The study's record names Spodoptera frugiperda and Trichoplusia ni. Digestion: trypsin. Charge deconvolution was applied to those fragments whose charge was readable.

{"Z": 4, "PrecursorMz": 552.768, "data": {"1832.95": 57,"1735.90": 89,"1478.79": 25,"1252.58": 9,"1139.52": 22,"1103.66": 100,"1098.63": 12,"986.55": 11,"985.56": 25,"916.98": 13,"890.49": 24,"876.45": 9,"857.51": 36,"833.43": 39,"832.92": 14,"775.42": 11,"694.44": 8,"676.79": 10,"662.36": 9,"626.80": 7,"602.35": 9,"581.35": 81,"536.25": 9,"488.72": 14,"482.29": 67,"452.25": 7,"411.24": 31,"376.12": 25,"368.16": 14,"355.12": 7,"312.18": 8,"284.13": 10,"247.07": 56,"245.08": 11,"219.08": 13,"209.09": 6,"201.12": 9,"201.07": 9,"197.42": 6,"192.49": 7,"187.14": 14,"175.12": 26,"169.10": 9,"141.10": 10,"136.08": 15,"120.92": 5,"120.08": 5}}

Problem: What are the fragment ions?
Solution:
ion	m/z
y1	175.12
y2	312.18
y3	411.24
y4	482.29
y5	581.35
y6	694.44
y7	857.51
y8	985.56
y9	1098.63
y13	1478.79
y14^2+	775.42
y15^2+	832.92
y16	1735.90
y17	1832.95
y17^2+	916.98
b2	247.07
b3	376.12
a2	219.08
int PA-CO	141.10
int PA	169.10
int DE	245.08
int PAD	284.13
imm(Y)	136.08

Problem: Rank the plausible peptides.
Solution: MDEPADADAGHIQYLVAVHR - high

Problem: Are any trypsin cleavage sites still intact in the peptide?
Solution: Missed sites: 0.

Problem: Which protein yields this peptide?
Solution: ubiquitinyl hydrolase 1 (LOC113503194, A0A7E5WL47, Trichoplusia ni), residues 1169 to 1188.

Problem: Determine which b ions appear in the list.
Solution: b2 and b3.